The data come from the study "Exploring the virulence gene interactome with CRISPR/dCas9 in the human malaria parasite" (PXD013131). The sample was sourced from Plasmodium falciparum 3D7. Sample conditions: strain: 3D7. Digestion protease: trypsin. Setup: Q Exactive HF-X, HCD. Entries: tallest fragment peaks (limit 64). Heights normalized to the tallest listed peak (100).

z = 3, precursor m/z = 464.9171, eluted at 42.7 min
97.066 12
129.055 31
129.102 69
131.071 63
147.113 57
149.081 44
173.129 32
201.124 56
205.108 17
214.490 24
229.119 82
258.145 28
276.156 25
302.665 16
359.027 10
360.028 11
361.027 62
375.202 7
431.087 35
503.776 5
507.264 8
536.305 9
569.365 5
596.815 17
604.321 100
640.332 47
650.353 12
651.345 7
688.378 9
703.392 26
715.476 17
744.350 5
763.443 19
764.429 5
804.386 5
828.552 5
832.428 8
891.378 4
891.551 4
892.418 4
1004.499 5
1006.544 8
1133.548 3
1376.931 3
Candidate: ISGEDKINFIEK
Chance of being right: 99%
Mods: none
Theoretical neutral mass: 1391.7296 Da
Error: -0.1 ppm
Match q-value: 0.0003
Protein match: Aminomethyltransferase, mitochondrial, putative (PF3D7_1365500, Q8I6T0)
Taxon: Plasmodium falciparum
Precursor neutral mass: 1391.729 Da
Residues the ladder does not order: D5-K6
Fragment ions: y(1)-H2O = 129.102, y(1) = 147.113, a(2) = 173.129, b(2) = 201.124, b(3) = 258.145, y(2) = 276.156, INF internal = 375.202, y(8) 2+ = 503.776, y(4) = 536.305, y(10) 2+ = 596.815, y(11) 2+ = 640.332, y(5) = 650.353, y(6) = 763.443, b(9) = 1004.499